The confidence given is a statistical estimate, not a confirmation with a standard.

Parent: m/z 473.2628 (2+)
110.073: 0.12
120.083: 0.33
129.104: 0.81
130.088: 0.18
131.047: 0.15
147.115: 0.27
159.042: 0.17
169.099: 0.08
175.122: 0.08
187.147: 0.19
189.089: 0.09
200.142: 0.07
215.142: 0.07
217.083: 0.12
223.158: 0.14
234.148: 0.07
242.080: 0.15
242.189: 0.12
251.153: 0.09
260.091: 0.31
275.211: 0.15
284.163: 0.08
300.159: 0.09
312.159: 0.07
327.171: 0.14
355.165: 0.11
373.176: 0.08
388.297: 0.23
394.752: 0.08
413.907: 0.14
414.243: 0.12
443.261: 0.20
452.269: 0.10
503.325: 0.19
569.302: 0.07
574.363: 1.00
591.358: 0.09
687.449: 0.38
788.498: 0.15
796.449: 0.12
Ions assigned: 120.083 -> immonium F, 147.115 -> y1, 130.088 -> y1-NH3, 327.171 -> a3, 355.165 -> b3, 591.358 -> y5, 234.148 -> y2
Peptide matches:
1) [Gln->pyro-Glu]-QDKPFLSK (90%)
Elemental formula: C44H68N10O13 | Monoisotopic mass: 944.4967 Da | Error: +15.1 ppm | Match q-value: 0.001 | Neutral mass: 944.511 Da | Order taken from the database: Q1-K3, P4-L6

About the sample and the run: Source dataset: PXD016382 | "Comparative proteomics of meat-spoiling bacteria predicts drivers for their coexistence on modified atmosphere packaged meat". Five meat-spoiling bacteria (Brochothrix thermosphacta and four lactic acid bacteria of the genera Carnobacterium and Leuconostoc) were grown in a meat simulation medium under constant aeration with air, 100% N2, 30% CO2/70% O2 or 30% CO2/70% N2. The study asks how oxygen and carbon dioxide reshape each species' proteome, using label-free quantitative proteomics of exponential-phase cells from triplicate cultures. Sample conditions: material: bacterial cells; medium: meat simulation medium; time: exponential growth phase. The digestion used trypsin. For these measurements the instrument was Q Exactive HF-X and fragmentation was done by HCD.